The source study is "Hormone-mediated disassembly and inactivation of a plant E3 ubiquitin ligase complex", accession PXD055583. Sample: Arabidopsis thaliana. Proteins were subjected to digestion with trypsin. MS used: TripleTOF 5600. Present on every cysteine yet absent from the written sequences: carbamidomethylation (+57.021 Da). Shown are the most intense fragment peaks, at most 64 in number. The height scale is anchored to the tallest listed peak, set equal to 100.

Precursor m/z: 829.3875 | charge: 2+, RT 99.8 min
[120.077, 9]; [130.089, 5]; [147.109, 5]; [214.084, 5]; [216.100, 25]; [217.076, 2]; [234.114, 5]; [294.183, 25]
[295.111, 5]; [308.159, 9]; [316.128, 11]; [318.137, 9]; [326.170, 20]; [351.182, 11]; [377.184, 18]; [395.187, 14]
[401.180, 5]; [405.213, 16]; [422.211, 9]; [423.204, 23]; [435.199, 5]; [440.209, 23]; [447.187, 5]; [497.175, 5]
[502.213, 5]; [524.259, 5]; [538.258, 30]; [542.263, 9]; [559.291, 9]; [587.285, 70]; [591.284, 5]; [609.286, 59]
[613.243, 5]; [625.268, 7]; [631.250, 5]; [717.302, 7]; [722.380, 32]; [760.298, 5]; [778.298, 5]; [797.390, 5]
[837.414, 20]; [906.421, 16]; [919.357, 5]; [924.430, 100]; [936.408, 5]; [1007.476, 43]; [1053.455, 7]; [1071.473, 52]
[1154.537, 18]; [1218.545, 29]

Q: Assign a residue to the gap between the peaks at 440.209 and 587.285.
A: Gap 147.076: phenylalanine (F), residue mass 147.068.

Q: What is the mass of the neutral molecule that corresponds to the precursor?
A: M = (m/z − 1.00728) × 2 = 1656.760 Da.

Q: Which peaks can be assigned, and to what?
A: y(2) = 294.183, y(4) = 538.258, y(5) = 609.286, y(6) = 722.380, y(7) = 837.414, y(8) = 924.430, y(9) = 1071.473, y(10) = 1218.545, y(12) 2+ = 717.302, b(3) = 326.170, b(4) = 440.209, b(5) = 587.285, y(1)-NH3 = 130.089, y(3)-H2O = 405.213, y(5)-H2O = 591.284, y(8)-H2O = 906.421, y(9)-CH4SO = 1007.476, y(9)-H2O = 1053.455, y(10)-CH4SO = 1154.537, b(3)-H2O = 308.159, b(4)-H2O = 422.211, b(8)-NH3 = 919.357, a(5) = 559.291, TN internal = 216.100, FM[Oxidation] internal = 295.111, FM[Oxidation]SD internal = 497.175

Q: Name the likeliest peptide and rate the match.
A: [Gln->pyro-Glu]-QITNFM[Oxidation]SDIADEFK (high, 99%)